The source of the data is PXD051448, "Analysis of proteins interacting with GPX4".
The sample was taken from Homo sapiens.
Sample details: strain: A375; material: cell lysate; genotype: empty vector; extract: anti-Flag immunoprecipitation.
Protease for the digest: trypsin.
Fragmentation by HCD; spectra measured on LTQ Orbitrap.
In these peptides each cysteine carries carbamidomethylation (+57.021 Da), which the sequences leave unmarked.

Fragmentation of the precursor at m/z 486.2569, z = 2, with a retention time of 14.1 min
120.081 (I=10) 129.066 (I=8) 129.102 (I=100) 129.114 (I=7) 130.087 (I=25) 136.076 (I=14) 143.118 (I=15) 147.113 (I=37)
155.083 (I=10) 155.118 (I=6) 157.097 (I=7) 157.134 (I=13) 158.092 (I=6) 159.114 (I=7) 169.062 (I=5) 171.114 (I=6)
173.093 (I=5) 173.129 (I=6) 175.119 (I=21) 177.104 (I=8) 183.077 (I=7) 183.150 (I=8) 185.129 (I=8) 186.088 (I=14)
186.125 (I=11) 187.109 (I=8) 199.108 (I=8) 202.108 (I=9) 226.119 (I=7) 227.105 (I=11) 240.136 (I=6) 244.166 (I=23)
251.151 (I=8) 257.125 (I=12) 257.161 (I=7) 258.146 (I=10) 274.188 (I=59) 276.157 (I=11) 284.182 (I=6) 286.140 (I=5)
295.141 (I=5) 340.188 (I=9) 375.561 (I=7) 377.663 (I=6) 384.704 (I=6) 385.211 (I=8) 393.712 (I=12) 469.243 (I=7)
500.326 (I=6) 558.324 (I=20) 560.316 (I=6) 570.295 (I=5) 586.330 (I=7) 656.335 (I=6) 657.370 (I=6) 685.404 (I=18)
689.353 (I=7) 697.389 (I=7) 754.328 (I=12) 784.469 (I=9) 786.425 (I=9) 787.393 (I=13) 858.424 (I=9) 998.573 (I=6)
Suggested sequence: IAVH(ox)CTVR
Estimated confidence: tentative, 40%
Also possible: -
Observed mass: 970.499 Da
Assignments:
274.188 → y2+
175.119 → y1+
787.393 → y6+
157.134 → a2+
858.424 → y7+
185.129 → b2+
129.114 → R immonium
257.161 → y2-NH3+
158.092 → y1-NH3+